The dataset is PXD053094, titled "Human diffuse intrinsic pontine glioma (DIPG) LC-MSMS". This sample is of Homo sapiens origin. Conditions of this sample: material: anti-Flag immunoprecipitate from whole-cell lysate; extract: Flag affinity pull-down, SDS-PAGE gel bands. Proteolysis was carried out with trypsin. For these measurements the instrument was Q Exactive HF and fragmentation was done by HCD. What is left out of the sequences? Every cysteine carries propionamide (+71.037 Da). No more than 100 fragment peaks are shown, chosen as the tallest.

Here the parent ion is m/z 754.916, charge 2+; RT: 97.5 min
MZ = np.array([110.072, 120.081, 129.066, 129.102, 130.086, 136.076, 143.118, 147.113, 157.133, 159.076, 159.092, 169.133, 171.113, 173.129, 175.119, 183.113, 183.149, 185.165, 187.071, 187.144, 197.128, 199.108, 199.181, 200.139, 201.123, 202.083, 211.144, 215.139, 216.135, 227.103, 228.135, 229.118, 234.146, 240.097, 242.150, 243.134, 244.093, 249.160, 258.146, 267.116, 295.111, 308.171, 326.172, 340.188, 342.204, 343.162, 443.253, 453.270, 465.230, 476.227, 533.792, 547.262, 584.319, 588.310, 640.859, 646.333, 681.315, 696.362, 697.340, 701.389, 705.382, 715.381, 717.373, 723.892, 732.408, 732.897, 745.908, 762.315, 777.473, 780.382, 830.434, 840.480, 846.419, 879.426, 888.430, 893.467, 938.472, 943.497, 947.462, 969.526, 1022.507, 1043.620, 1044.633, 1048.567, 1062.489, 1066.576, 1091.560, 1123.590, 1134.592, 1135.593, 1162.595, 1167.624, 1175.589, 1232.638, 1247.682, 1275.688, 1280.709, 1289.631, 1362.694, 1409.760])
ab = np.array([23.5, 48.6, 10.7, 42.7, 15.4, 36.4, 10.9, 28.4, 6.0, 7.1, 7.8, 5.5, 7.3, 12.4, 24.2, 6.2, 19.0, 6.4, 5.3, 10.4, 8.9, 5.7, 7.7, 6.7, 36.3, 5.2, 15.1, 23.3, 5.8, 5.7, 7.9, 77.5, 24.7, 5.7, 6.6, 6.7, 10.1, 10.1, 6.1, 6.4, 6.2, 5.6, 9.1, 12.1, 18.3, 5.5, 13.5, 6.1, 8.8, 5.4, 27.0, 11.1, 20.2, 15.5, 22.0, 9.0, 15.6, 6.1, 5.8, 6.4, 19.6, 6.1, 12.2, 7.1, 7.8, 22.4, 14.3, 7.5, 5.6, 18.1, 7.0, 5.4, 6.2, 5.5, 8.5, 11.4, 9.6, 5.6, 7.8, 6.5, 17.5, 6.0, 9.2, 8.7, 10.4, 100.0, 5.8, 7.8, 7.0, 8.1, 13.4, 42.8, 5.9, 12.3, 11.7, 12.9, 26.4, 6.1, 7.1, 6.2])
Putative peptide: VEITPESILSALSK + a sodium ion in place of a proton (+21.982 Da) (site open)
P(correct): 0.90
Alternative assignments: n/a
Protein's organism: Homo sapiens; Measured neutral mass: 1507.817 Da
Fragment assignments:
- 147.113: y1 +K
- 234.146: y2 +S
- 969.526: y9
- 1066.576: y10 +P
- 533.792: y10²⁺
- 1167.624: y11 +T
- 584.319: y11²⁺
- 1280.709: y12 +I
- 640.859: y12²⁺
- 1409.760: y13 +E
- 705.382: y13²⁺
- 229.118: b2 +VE
- 342.204: b3 +I
- 443.253: b4 +T
- 1091.560: b10
- 1162.595: b11 +A
- 1275.688: b12 +L
- 129.102: y1-H2O
- 130.086: y1-NH3
- 216.135: y2-H2O
- 1048.567: y10-H2O
- 201.123: a2
- 1247.682: a12
- 745.908: precursor-H2O²⁺
- 159.076: internal SA
- 171.113: internal TP-CO
- 187.144: internal IT-CO
- 197.128: internal IT-H2O
- 199.108: internal TP
- 215.139: internal IT
- 243.134: internal EI
- 465.230: internal E(na)SIL